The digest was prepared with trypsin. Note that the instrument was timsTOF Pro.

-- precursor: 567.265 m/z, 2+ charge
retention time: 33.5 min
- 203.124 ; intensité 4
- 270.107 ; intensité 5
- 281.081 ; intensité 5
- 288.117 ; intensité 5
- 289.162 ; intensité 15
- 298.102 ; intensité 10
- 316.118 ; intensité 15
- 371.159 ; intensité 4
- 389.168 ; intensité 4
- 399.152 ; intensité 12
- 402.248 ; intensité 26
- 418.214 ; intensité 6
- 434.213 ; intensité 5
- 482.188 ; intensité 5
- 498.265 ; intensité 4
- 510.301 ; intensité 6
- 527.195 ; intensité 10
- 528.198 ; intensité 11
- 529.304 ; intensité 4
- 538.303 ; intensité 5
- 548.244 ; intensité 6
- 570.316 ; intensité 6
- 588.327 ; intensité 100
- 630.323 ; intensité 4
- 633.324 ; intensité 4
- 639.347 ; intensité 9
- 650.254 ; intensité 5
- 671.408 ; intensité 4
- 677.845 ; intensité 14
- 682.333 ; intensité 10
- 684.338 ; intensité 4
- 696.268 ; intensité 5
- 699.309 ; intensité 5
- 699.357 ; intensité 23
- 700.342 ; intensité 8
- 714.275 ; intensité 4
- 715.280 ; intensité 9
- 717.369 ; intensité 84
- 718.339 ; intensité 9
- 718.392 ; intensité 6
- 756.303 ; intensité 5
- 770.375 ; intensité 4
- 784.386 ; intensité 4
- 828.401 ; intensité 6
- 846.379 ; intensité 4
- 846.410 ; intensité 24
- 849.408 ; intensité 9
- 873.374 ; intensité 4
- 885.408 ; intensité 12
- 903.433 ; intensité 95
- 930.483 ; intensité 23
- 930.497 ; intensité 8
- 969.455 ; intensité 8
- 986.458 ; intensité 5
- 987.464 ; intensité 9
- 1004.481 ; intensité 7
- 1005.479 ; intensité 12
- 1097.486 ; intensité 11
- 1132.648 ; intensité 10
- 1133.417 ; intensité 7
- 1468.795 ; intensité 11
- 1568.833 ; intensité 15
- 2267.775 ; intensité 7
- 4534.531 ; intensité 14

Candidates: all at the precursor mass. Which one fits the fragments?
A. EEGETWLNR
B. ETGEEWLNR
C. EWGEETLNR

B, which is ETGEEWLNR. For the b and y ions, the match counts are 5 for A, 8 for B and 3 for C.

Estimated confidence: 99%
Assignments: {"y4+": 588.327, "y7+": 903.433, "y5+": 717.369, "y3+": 402.248, "y6+": 846.410, "y5-H2O+": 699.357, "y2+": 289.162, "b4-H2O+": 399.152, "b5-H2O+": 528.198, "y8-NH3+": 987.464, "y5-NH3+": 700.342, "y8+": 1004.481, "y6-H2O+": 828.401, "y4-H2O+": 570.316, "b3-H2O+": 270.107, "b3+": 288.117, "b6-H2O+": 714.275}